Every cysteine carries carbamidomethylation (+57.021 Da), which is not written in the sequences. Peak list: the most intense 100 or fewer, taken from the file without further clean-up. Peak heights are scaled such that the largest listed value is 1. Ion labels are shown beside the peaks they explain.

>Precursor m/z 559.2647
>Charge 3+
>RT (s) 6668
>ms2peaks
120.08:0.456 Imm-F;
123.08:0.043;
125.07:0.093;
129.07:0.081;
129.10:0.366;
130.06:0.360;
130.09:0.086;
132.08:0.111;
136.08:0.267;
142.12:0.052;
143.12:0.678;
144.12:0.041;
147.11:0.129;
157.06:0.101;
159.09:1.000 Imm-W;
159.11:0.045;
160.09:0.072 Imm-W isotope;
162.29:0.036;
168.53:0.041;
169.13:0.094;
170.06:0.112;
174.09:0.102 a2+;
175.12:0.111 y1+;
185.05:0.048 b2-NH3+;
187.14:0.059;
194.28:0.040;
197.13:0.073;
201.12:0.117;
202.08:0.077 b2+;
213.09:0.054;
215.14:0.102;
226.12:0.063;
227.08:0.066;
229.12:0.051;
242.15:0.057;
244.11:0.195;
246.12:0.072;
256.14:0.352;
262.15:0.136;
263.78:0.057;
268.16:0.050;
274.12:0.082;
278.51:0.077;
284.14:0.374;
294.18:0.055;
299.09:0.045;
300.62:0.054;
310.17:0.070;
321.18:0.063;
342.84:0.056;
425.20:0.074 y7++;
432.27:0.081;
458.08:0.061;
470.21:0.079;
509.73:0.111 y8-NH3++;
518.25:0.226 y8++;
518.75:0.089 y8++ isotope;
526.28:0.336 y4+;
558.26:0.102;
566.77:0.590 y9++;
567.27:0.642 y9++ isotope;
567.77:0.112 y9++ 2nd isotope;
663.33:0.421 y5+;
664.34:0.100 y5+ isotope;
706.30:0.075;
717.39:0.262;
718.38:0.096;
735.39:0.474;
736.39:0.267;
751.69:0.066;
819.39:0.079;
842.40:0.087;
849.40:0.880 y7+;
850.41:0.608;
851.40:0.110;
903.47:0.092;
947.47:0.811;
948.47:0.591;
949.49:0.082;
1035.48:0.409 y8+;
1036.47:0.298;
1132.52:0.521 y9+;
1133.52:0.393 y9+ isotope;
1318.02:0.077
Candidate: NSWGVPWGEHGFFR
ID confidence: 99%
Formula: C80H102N22O19 | Calculated mass: 1674.7692 Da | Mass error: +1.9 ppm | Explained intensity: 41% | Bonds covered: 7 of 13 | Stretches of unproven order: N1-S2, W3-V5, G8-E9, G11-F13

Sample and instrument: Sampled organism(s): Mytilus edulis. Experimental condition: material: digestive gland mitochondria; extract: phosphoprotein enrichment; treatment: hypoxia-reoxygenation (10 min anoxia, 15 min reoxygenation). Protease: trypsin. For these measurements the instrument was Q Exactive.